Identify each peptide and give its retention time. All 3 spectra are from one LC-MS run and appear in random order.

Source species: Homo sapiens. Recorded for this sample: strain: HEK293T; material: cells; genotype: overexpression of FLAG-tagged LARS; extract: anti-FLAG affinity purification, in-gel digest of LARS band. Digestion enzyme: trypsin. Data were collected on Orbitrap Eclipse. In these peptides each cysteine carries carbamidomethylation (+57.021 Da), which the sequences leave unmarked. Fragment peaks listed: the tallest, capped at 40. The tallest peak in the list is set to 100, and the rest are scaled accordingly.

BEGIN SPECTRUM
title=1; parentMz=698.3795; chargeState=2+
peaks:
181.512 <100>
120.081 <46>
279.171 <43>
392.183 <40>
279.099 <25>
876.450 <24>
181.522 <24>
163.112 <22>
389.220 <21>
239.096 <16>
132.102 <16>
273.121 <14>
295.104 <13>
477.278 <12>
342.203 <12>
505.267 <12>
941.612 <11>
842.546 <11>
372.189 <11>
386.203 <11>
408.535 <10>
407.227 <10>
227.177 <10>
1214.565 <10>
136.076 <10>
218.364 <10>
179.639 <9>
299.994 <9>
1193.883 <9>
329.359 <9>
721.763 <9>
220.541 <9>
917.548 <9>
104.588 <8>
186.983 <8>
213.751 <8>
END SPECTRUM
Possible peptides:
- YDLLVSNAIQFL, 0.99
Peak labels:
120.081,imm F
132.102,y1+
136.076,imm Y
273.121,SNA internal
279.099,b2+
279.171,y2+
342.203,DLL internal
372.189,VSNA internal
386.203,SNAI internal
389.220,y3-H2O+
392.183,b3+
407.227,y3+
505.267,b4+
876.450,b8+
Retention time: 139.4 min

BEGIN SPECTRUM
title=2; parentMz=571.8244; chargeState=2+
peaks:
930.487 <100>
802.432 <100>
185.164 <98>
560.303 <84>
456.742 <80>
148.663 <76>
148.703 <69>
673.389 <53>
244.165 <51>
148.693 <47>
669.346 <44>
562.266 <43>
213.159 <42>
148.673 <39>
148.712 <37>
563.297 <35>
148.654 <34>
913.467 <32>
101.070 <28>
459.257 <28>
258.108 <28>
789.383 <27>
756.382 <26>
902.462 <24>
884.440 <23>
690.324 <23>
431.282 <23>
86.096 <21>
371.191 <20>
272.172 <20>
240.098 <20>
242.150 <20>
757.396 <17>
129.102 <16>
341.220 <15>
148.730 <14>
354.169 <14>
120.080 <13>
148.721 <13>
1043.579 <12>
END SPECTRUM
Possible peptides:
- VLQEITSQPK, 0.99
Peak labels:
86.096,imm L/I
101.070,imm Q
129.102,y1-H2O+
185.164,a2+
213.159,b2+
240.098,QE-H2O internal
242.150,LQ internal
244.165,y2+
258.108,QE internal
341.220,b3+
371.191,LQE internal
456.742,y8-H2O++
459.257,y4+
560.303,y5+
673.389,y6+
802.432,y7+
913.467,y8-NH3+
930.487,y8+
1043.579,y9+
Retention time: 36.7 min

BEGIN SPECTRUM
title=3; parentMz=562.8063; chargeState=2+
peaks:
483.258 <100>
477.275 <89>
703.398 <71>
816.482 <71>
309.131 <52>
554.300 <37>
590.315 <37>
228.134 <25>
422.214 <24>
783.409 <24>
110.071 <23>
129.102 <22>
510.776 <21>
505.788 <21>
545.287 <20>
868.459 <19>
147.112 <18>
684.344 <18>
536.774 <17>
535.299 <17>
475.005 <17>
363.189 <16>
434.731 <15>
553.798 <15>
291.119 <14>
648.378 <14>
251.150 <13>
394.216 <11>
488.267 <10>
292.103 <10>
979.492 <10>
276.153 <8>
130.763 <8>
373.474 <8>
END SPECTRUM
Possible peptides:
- NGHLLLNSEK, 0.99
Peak labels:
110.071,imm H
129.102,y1-H2O+
147.112,y1+
228.134,LN internal
251.150,HL internal
276.153,y2+
291.119,b3-H2O+
292.103,b3-NH3+
309.131,b3+
363.189,y3+
422.214,b4+
477.275,y8++
505.788,y9++
535.299,b5+
553.798,precursor-H2O++
554.300,precursor-NH3++
590.315,y5+
648.378,b6+
703.398,y6+
816.482,y7+
Retention time: 24.1 min